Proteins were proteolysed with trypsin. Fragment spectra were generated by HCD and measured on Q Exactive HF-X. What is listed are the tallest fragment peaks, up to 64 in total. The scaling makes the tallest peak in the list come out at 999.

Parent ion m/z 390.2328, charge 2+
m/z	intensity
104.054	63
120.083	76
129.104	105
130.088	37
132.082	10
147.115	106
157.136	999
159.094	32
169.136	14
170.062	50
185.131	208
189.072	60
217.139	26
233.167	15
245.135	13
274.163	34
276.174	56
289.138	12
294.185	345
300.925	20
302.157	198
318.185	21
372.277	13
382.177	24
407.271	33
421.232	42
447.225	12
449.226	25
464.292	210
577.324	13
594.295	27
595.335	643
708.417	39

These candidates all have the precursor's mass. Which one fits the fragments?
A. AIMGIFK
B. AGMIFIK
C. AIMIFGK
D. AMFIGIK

The answer is A, AIMGIFK.

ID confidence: very strong
Assigned peaks:
| m/z | ion |
|---|---|
| 104.054 | immonium M |
| 120.083 | immonium F |
| 129.104 | y1-H2O |
| 130.088 | y1-NH3 |
| 147.115 | y1 |
| 157.136 | a2 |
| 185.131 | b2 |
| 189.072 | int. MG |
| 217.139 | int. IM-CO |
| 245.135 | int. IM |
| 276.174 | y2-H2O |
| 294.185 | y2 |
| 302.157 | int. IMG |
| 318.185 | int. GIF |
| 407.271 | y3 |
| 449.226 | int. MGIF |
| 464.292 | y4 |
| 595.335 | y5 |
| 708.417 | y6 |